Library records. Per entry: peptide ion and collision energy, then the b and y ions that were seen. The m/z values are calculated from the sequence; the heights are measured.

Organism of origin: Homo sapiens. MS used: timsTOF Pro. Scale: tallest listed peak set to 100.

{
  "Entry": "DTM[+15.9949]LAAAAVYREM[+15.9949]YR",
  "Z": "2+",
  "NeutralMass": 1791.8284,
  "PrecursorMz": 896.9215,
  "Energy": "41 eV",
  "mz": [477.201,548.238,619.276,690.313,860.418,1103.530,1174.567,1245.604],
  "intensity": [64,96,54,23,34,46,53,100],
  "ion": ["b4","b5","b6","b7","b9","y8","y9","y10"]
}

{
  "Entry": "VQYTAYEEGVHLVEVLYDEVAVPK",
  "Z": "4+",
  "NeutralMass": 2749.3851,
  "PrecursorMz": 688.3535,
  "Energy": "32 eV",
  "mz": [244.166,642.382,757.409,809.891,920.472],
  "intensity": [88,39,43,100,42],
  "ion": ["y2","y6","y7","b14^2","y8"]
}

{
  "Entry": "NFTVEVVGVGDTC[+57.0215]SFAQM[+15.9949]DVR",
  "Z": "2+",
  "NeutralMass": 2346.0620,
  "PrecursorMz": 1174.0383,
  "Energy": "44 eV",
  "mz": [536.250,591.277,690.346,846.436,1402.573,1612.731],
  "intensity": [43,23,100,49,49,71],
  "ion": ["y4","b5","b6","b8","y12","b15"]
}

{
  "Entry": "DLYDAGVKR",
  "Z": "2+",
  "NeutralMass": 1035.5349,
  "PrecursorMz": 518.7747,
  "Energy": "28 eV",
  "mz": [229.118,303.214,392.182,402.282,459.304,507.209,530.341,578.246,635.267,645.368,734.336,808.431,862.430,921.515],
  "intensity": [5,5,4,3,26,5,73,3,4,100,1,81,2,1],
  "ion": ["b2","y2","b3","y3","y4","b4","y5","b5","b6","y6","b7","y7","b8","y8"]
}

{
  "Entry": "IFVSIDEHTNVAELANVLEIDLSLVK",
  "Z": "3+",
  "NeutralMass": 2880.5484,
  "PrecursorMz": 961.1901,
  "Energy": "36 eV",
  "mz": [359.265,446.297,559.381,578.785,628.320,674.408,675.371,728.359,784.901,787.492,804.414,820.420,877.441,916.535,926.976,983.518,1029.619,1048.039,1128.688,1242.730,1261.671,1262.152,1313.767],
  "intensity": [51,30,55,52,44,36,22,43,50,90,13,66,68,49,33,30,60,100,52,5,48,34,65],
  "ion": ["y3","y4","y5","b10^2","b11^2","y6","b6","b13^2","b14^2","y7","b7","b15^2","b16^2","y8","b17^2","b18^2","y9","b19^2","y10","y11","y23^2","b23^2","y12"]
}

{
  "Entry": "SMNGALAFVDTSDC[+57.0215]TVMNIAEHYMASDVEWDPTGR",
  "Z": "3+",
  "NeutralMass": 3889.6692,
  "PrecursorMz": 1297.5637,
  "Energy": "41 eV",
  "mz": [232.140,430.241,461.181,574.265,645.302,860.390,891.439,1045.965,1291.559,1443.112],
  "intensity": [100,40,97,59,71,78,32,43,95,17],
  "ion": ["y2","y4","b5","b6","b7","y7","b9","y18^2","y22^2","y25^2"]
}

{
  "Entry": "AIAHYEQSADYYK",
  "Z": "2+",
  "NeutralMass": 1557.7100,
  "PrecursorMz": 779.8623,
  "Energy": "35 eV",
  "mz": [310.176,393.224,473.239,556.288,588.266,659.304,685.330,746.336,813.389,874.394,900.421,971.458,1003.437,1086.485,1166.500,1249.548,1303.559],
  "intensity": [100,61,41,94,24,71,44,14,51,52,5,36,31,55,30,13,30],
  "ion": ["y2","b4","y3","b5","y4","y5","b6","y6","b7","y7","b8","b9","y8","b10","y9","b11","y10"]
}

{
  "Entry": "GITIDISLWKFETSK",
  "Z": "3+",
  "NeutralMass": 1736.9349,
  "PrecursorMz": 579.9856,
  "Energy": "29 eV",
  "mz": [272.160,335.193,463.243,519.785,563.301,611.304,619.843,677.356,733.898,739.398,784.422,796.422,925.478,1038.562,1125.594,1353.705],
  "intensity": [61,6,49,31,59,56,77,58,36,55,100,28,43,47,28,30],
  "ion": ["b3","y3","y7^2","y8^2","y9^2","y5","y10^2","y11^2","y12^2","y6","y13^2","b14^2","y7","y8","y9","y11"]
}

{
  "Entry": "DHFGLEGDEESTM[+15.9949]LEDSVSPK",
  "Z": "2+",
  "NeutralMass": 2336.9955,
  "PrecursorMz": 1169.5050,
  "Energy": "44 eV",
  "mz": [253.093,400.162,457.183,699.310,756.331,761.368,871.358,874.452,1000.401],
  "intensity": [100,48,66,63,37,76,34,42,40],
  "ion": ["b2","b3","b4","b6","b7","y7","b8","y8","b9"]
}

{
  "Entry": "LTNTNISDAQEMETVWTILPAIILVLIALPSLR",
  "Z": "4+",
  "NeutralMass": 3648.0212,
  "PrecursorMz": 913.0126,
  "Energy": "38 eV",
  "mz": [288.203,375.235,472.288,544.273,585.372,656.409,657.357,744.389,744.997,769.493,801.539,859.416,882.577,930.453,981.646,1001.645,1058.511,1094.730,1187.554,1207.814,1488.988],
  "intensity": [27,17,42,11,100,66,18,29,22,55,15,22,15,14,30,19,15,14,6,13,16],
  "ion": ["y2","y3","y4","b5","y5","y6","b6","b7","y14^2","y7","y15^2","b8","y8","b9","y9","y18^2","b10","y10","b11","y11","y14"]
}